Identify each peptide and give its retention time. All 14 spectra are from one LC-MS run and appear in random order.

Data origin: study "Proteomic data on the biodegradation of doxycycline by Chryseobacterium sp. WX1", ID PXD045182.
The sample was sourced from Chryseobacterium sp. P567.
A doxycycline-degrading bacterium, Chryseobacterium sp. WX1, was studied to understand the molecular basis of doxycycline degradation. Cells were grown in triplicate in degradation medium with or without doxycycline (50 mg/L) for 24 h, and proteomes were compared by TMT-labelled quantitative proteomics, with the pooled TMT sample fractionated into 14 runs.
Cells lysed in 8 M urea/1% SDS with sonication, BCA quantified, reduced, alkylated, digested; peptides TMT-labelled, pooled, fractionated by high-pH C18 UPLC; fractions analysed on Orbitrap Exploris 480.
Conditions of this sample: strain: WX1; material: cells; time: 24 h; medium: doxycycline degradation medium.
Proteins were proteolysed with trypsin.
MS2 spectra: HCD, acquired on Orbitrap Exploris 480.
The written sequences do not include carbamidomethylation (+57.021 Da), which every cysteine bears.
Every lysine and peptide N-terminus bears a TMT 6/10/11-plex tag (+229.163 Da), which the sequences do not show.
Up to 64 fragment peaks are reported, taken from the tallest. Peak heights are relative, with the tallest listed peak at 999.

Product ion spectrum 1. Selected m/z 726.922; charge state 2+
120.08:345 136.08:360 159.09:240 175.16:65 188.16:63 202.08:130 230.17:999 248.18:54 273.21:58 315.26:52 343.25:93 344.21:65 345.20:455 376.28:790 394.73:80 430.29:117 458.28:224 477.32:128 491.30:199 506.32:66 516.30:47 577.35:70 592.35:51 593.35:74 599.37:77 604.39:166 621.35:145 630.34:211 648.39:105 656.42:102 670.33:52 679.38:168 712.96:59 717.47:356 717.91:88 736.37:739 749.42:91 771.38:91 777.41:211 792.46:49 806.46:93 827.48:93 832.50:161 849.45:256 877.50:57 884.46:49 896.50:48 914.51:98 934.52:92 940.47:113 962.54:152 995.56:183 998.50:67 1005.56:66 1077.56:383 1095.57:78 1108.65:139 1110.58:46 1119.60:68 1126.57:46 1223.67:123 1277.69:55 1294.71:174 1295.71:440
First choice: DLYDLLDK
Reliability: 0.99
Other candidates: none
Fragment assignments:
- immonium Y, 136.08
- intact tag, 230.17
- b1, 345.20
- y1, 376.28
- a2, 430.29
- b2, 458.28
- y2, 491.30
- a3, 593.35
- y3, 604.39
- b3, 621.35
- y4, 717.47
- prec-H2O++, 717.91
- b4, 736.37
- y5, 832.50
- b5, 849.45
- b6, 962.54
- y6, 995.56
- b7, 1077.56
- y7, 1108.65
Recorded at 40.9 min

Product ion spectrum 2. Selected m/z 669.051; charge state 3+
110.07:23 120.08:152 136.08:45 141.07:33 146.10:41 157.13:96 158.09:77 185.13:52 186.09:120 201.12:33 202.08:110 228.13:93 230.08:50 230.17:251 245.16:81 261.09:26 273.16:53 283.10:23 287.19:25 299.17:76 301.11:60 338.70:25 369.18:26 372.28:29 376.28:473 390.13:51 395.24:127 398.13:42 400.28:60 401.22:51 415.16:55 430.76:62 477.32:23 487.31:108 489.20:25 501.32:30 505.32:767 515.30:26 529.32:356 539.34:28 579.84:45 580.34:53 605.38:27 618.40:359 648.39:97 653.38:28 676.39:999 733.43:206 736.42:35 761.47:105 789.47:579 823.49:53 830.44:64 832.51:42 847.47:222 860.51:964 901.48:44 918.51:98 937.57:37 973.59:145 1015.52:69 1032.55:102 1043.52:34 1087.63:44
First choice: GIEFIAINANDIEK
Reliability: 0.99
Other candidates: none
Fragment assignments:
- immonium F, 120.08
- int IA-CO, 157.13
- int NA-CO, 158.09
- int IA, 185.13
- int NA, 186.09
- int IN, 228.13
- int ND, 230.08
- intact tag, 230.17
- b1, 287.19
- int AIN, 299.17
- int AND, 301.11
- a2, 372.28
- y1, 376.28
- b2, 400.28
- int NAND, 415.16
- y2-H2O, 487.31
- a3, 501.32
- y2, 505.32
- b3, 529.32
- y3, 618.40
- a4, 648.39
- b4, 676.39
- y4, 733.43
- a5, 761.47
- b5, 789.47
- y5-NH3, 830.44
- a6, 832.51
- y5, 847.47
- b6, 860.51
- y6-NH3, 901.48
- y6, 918.51
- b7, 973.59
- y7-NH3, 1015.52
- y7, 1032.55
- b8, 1087.63
Recorded at 41.2 min

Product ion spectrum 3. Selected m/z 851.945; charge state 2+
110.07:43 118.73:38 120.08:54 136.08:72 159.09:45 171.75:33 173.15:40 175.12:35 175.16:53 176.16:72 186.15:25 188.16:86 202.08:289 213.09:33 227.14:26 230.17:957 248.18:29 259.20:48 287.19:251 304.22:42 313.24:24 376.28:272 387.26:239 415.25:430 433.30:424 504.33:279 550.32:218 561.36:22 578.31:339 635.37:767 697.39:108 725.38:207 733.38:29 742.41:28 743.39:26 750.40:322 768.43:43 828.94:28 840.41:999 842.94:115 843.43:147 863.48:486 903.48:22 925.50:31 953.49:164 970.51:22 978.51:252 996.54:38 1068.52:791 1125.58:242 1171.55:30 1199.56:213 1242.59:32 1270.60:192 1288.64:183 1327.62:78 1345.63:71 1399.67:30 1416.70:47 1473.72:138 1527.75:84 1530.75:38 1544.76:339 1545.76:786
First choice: GQYFDIDMAGK
Reliability: 0.99
Other candidates: none
Fragment assignments:
- immonium F, 120.08
- immonium Y, 136.08
- intact tag, 230.17
- a1, 259.20
- b1, 287.19
- y1, 376.28
- a2, 387.26
- b2, 415.25
- y2, 433.30
- y3, 504.33
- a3, 550.32
- b3, 578.31
- y4, 635.37
- a4, 697.39
- b4, 725.38
- y5-NH3, 733.38
- y5, 750.40
- b5, 840.41
- prec-H2O++, 842.94
- prec-NH3++, 843.43
- y6, 863.48
- a6, 925.50
- b6, 953.49
- y7, 978.51
- b7, 1068.52
- y8, 1125.58
- b8, 1199.56
- a9, 1242.59
- b9, 1270.60
- y9, 1288.64
- b10, 1327.62
- y10-NH3, 1399.67
- y10, 1416.70
Recorded at 35.0 min

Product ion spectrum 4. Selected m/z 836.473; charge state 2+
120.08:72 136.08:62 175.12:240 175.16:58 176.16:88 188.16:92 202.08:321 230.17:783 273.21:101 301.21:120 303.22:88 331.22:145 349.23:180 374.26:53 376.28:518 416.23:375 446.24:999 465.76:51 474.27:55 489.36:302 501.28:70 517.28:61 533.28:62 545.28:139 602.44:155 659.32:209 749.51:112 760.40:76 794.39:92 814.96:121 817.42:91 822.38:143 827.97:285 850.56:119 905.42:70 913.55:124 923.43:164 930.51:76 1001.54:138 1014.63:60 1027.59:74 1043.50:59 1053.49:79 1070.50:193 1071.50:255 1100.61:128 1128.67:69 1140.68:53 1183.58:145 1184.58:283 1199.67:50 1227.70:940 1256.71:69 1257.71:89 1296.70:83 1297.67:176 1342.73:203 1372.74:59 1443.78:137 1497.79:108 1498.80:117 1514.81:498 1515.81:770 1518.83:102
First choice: ADENYTFIIK
Reliability: 0.99
Other candidates: none
Fragment assignments:
- immonium F, 120.08
- immonium Y, 136.08
- intact tag, 230.17
- a1, 273.21
- b1, 301.21
- y1, 376.28
- b2, 416.23
- y2, 489.36
- a3, 517.28
- b3, 545.28
- y3, 602.44
- b4, 659.32
- y4, 749.51
- a5, 794.39
- b5, 822.38
- y5, 850.56
- b6-H2O, 905.42
- b6, 923.43
- b7, 1070.50
- b7 isotope, 1071.50
- b8, 1183.58
- y8, 1256.71
- y8 isotope, 1257.71
Recorded at 35.8 min

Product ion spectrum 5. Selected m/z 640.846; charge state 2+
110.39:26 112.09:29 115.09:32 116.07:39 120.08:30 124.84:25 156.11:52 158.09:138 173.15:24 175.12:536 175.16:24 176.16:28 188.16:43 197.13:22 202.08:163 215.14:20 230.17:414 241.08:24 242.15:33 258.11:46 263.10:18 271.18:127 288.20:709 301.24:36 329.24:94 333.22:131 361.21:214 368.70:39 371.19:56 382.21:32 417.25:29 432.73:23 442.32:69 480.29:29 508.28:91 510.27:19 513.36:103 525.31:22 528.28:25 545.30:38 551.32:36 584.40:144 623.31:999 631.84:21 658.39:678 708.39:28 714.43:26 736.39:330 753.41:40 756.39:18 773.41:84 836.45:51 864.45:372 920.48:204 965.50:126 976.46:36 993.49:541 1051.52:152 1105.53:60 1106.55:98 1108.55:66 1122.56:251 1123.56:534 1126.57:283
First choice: MFDIQEIR
Reliability: 0.99
Other candidates: none
Fragment assignments:
- immonium R-NH3, 112.09
- immonium F, 120.08
- y1-NH3, 158.09
- y1, 175.12
- intact tag, 230.17
- int IQ, 242.15
- int QE, 258.11
- int FD, 263.10
- y2-NH3, 271.18
- y2, 288.20
- a1, 333.22
- b1, 361.21
- int IQE, 371.19
- y3, 417.25
- a2, 480.29
- b2, 508.28
- y4-NH3, 528.28
- y4, 545.30
- b3, 623.31
- prec-H2O++, 631.84
- y5, 658.39
- a4, 708.39
- b4, 736.39
- y6-NH3, 756.39
- y6, 773.41
- a5, 836.45
- b5, 864.45
- y7, 920.48
- a6, 965.50
- b6-NH3, 976.46
- b6, 993.49
Recorded at 35.1 min

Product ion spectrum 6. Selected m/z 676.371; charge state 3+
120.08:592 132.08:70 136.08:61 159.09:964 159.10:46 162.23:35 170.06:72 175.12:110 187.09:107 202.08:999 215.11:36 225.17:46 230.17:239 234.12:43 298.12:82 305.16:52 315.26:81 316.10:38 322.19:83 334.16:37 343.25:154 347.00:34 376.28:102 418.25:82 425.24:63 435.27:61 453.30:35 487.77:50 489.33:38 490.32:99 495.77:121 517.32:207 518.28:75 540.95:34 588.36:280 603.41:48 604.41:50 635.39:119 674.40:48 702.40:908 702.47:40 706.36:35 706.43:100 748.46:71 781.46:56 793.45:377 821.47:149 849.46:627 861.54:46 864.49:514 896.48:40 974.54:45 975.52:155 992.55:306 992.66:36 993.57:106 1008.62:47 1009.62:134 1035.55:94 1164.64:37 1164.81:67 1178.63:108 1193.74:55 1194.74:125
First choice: STVANFWQASASILFR
Reliability: 0.99
Other candidates: none
Fragment assignments:
- immonium F, 120.08
- immonium W, 159.09
- y1, 175.12
- intact tag, 230.17
- y2-NH3, 305.16
- y2, 322.19
- int FW, 334.16
- b2, 418.25
- y3, 435.27
- y9-H2O++, 487.77
- a3, 489.33
- b3, 517.32
- b4, 588.36
- y5, 635.39
- a5, 674.40
- b5, 702.40
- y6, 706.43
- y7, 793.45
- a6, 821.47
- b6, 849.46
- y8, 864.49
- y9-H2O, 974.54
- y9-NH3, 975.52
- y9, 992.55
- b7, 1035.55
- y10, 1178.63
Recorded at 43.0 min

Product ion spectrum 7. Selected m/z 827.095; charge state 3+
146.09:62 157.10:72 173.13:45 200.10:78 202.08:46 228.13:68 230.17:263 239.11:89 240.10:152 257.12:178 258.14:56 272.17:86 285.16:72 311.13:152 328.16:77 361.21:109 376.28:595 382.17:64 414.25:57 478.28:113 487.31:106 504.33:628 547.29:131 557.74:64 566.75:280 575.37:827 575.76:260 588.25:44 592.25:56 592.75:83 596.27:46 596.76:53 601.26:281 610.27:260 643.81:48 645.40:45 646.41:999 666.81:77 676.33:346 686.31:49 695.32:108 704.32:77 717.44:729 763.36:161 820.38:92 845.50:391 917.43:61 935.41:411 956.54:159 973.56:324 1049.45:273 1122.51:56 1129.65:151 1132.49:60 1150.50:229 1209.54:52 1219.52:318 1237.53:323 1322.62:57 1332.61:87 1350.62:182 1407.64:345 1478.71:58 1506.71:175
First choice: MWESGDNTSLGVQQAAAQK
Reliability: 0.99
Other candidates: none
Fragment assignments:
- int GV, 157.10
- int QA, 200.10
- int VQ, 228.13
- intact tag, 230.17
- int QQ, 257.12
- int SLG, 258.14
- int GVQ, 285.16
- int QQA, 328.16
- b1, 361.21
- y1, 376.28
- y2-NH3, 487.31
- y2, 504.33
- b2, 547.29
- y3, 575.37
- y4, 646.41
- b3, 676.33
- y5, 717.44
- b4, 763.36
- b5, 820.38
- y6, 845.50
- b6, 935.41
- y7-NH3, 956.54
- y7, 973.56
- b7, 1049.45
- a8, 1122.51
- y9, 1129.65
- b8-H2O, 1132.49
- b8, 1150.50
- a9, 1209.54
- b9-H2O, 1219.52
- b9, 1237.53
- a10, 1322.62
- b10-H2O, 1332.61
- b10, 1350.62
- b11, 1407.64
- a12, 1478.71
- b12, 1506.71
Recorded at 31.4 min

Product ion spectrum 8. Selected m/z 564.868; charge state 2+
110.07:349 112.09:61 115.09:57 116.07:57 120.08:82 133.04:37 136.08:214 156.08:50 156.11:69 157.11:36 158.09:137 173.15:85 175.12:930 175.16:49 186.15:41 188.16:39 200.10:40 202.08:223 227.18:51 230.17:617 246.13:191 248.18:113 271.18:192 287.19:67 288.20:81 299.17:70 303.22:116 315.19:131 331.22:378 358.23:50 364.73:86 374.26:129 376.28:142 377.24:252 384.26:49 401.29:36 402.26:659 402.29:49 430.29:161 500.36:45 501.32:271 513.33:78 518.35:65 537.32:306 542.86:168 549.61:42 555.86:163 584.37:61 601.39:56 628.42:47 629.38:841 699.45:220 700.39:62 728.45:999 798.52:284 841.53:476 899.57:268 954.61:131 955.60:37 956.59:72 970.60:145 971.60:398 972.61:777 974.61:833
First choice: TVAQVILR
Reliability: 0.99
Other candidates: none
Fragment assignments:
- immonium R-NH3, 112.09
- y1-H2O, 157.11
- y1-NH3, 158.09
- y1, 175.12
- int AQ, 200.10
- int IL, 227.18
- intact tag, 230.17
- y2-NH3, 271.18
- y2, 288.20
- int VAQ, 299.17
- a1, 303.22
- b1, 331.22
- y3-NH3, 384.26
- y3, 401.29
- a2, 402.29
- b2, 430.29
- y4, 500.36
- b3, 501.32
- prec-H2O++, 555.86
- a4, 601.39
- y5, 628.42
- b4, 629.38
- y6, 699.45
- b5, 728.45
- y7, 798.52
- b6, 841.53
- b7, 954.61
Recorded at 30.4 min

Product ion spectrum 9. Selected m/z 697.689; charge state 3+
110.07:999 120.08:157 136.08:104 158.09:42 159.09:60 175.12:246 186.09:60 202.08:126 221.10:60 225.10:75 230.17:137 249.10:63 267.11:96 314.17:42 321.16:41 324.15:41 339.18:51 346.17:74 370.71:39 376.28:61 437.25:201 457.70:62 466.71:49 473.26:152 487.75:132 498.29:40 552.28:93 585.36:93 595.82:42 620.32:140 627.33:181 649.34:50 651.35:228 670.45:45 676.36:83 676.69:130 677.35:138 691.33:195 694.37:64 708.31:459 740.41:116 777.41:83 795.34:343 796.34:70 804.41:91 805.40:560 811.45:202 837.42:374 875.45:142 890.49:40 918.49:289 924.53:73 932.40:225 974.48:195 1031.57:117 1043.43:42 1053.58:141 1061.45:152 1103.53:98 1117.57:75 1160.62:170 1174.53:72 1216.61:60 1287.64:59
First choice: M(ox)ANELALEHWVDVYR
Reliability: 0.99
Other candidates: none
Fragment assignments:
- immonium H, 110.07
- immonium Y, 136.08
- y1-NH3, 158.09
- immonium W, 159.09
- y1, 175.12
- intact tag, 230.17
- int ELA, 314.17
- y2-NH3, 321.16
- y3, 437.25
- y7++, 487.75
- b3-CH4SO, 498.29
- y4, 552.28
- b4-CH4SO, 627.33
- y5, 651.35
- prec-CH4SO+++, 676.36
- prec-CH4SO+++ isotope, 676.69
- b4, 691.33
- b5-CH4SO, 740.41
- b5, 804.41
- b6-CH4SO, 811.45
- y6, 837.42
- b6, 875.45
- b7-CH4SO, 924.53
- y7, 974.48
- b8-CH4SO, 1053.58
- y8, 1103.53
- b8, 1117.57
- y9, 1216.61
- y10, 1287.64
Recorded at 37.6 min

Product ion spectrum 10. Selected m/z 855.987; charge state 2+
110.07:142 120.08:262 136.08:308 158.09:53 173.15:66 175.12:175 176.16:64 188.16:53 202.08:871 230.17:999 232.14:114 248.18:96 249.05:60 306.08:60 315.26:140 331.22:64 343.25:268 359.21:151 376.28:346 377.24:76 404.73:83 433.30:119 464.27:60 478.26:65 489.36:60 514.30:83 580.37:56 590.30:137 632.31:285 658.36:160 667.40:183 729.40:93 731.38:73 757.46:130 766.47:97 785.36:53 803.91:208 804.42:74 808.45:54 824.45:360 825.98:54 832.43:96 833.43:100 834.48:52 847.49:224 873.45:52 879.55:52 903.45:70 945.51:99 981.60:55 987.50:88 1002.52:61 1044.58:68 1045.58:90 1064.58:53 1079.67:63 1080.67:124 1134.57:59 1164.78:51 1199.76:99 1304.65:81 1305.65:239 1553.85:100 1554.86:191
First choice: EGTDVTLVSFGK
Reliability: 0.99
Other candidates: none
Fragment assignments:
- immonium F, 120.08
- intact tag, 230.17
- a1, 331.22
- b1, 359.21
- y1, 376.28
- y2, 433.30
- y3, 580.37
- b4, 632.31
- y4, 667.40
- b5, 731.38
- y5, 766.47
- b6, 832.43
- b6 isotope, 833.43
- y6, 879.55
- b7, 945.51
- b8, 1044.58
- y8, 1079.67
Recorded at 35.5 min

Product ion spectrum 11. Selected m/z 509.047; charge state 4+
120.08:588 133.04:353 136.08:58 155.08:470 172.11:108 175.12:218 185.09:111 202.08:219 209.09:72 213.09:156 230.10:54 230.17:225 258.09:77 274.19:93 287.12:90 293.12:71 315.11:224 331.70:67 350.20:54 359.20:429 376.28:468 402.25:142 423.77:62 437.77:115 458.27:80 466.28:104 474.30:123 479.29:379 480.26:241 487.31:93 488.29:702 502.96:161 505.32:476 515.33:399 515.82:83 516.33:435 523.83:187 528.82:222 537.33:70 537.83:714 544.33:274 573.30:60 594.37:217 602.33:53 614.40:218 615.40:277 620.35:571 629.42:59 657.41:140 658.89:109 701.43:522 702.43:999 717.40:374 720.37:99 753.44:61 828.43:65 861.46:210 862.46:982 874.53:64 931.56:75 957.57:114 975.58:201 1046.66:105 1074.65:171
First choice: RFEVLTVLEPDEK
Reliability: 0.99
Other candidates: none
Fragment assignments:
- immonium F, 120.08
- int PD-CO, 185.09
- int PD, 213.09
- intact tag, 230.17
- b3++, 331.70
- y4-H2O++, 350.20
- y4++, 359.20
- y1, 376.28
- b5++, 437.77
- b6-H2O++, 479.29
- y6++, 480.26
- y2-H2O, 487.31
- b6++, 488.29
- y2, 505.32
- b2-H2O, 515.33
- b7-H2O++, 528.82
- b7++, 537.83
- b8++, 594.37
- y3-H2O, 602.33
- y3, 620.35
- b9++, 658.89
- y4, 717.40
- y5-H2O, 828.43
- b5, 874.53
- b6-H2O, 957.57
- b6, 975.58
- a7, 1046.66
- b7, 1074.65
Recorded at 36.9 min

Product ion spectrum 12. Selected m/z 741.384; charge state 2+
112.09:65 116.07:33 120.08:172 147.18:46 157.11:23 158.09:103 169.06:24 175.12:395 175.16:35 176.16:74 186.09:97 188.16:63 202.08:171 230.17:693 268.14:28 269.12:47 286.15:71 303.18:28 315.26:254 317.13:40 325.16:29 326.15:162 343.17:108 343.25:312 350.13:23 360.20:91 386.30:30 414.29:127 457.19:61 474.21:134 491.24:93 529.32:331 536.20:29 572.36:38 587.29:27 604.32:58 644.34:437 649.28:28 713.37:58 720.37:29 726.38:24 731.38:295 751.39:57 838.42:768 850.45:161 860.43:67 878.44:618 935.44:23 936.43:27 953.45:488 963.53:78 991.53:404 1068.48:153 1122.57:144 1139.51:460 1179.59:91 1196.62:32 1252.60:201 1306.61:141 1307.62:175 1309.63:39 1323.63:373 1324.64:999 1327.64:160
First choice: LADDSFIMGQR
Reliability: 0.99
Other candidates: none
Fragment assignments:
- immonium R-NH3, 112.09
- immonium F, 120.08
- y1-H2O, 157.11
- y1-NH3, 158.09
- y1, 175.12
- int GQ, 186.09
- intact tag, 230.17
- y2-NH3, 286.15
- y2, 303.18
- a1, 315.26
- int MGQ, 317.13
- y3-NH3, 343.17
- b1, 343.25
- int DSF, 350.13
- y3, 360.20
- a2, 386.30
- b2, 414.29
- y4-NH3, 474.21
- y4, 491.24
- b3, 529.32
- y5-NH3, 587.29
- y5, 604.32
- b4, 644.34
- b5-H2O, 713.37
- b5, 731.38
- y6, 751.39
- y7, 838.42
- a6, 850.45
- b6-H2O, 860.43
- b6, 878.44
- y8-H2O, 935.44
- y8-NH3, 936.43
- y8, 953.45
- a7, 963.53
- b7, 991.53
- y9, 1068.48
- b8, 1122.57
- y10, 1139.51
- b9, 1179.59
Recorded at 32.6 min

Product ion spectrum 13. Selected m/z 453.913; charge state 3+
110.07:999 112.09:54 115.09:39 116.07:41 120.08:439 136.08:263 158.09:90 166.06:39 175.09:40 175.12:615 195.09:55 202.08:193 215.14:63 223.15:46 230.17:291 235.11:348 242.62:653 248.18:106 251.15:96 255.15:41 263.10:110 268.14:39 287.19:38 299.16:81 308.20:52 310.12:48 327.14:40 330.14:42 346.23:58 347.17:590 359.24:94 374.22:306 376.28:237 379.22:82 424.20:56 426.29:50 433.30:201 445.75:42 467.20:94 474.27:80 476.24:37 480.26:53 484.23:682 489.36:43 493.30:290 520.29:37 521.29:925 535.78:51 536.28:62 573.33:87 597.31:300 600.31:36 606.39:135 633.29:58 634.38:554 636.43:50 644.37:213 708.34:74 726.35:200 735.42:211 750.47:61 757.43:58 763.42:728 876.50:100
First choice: GSFLELHGDR
Reliability: 0.99
Other candidates: none
Fragment assignments:
- immonium H, 110.07
- immonium R-NH3, 112.09
- immonium F, 120.08
- y1-NH3, 158.09
- y1, 175.12
- int HG, 195.09
- int LH-CO, 223.15
- intact tag, 230.17
- int SF, 235.11
- y4++, 242.62
- int LH, 251.15
- b1, 287.19
- y5++, 299.16
- int HGD, 310.12
- y3-NH3, 330.14
- a2, 346.23
- y3, 347.17
- b2, 374.22
- y4-NH3, 467.20
- y4, 484.23
- a3, 493.30
- b3, 521.29
- y5, 597.31
- b4, 634.38
- y6-H2O, 708.34
- y6, 726.35
- a5, 735.42
- b5, 763.42
- b6, 876.50
Recorded at 24.9 min

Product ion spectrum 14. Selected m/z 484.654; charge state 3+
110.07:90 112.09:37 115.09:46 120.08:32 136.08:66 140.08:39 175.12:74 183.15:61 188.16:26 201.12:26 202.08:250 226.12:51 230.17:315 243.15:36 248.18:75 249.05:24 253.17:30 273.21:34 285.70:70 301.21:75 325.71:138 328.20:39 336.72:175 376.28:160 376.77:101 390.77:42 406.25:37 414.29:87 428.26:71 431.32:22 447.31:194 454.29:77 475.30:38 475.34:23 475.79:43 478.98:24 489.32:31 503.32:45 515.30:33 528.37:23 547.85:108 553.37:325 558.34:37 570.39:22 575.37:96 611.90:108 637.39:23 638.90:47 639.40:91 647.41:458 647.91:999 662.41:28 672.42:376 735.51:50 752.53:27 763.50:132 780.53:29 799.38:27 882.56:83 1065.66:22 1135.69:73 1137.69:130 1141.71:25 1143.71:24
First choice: ALRPLPQAK
Reliability: 0.99
Other candidates: none
Fragment assignments:
- immonium R-NH3, 112.09
- intact tag, 230.17
- a1, 273.21
- b3++, 285.70
- b1, 301.21
- b4-NH3++, 325.71
- y4-NH3++, 328.20
- y4++, 336.72
- y1, 376.28
- b5++, 390.77
- b2, 414.29
- y2, 447.31
- prec-NH3+++, 478.98
- b7++, 503.32
- b3-NH3, 553.37
- y3-NH3, 558.34
- b3, 570.39
- y3, 575.37
- y4, 672.42
- a5, 752.53
- b5-NH3, 763.50
- b5, 780.53
- y6, 882.56
Recorded at 23.2 min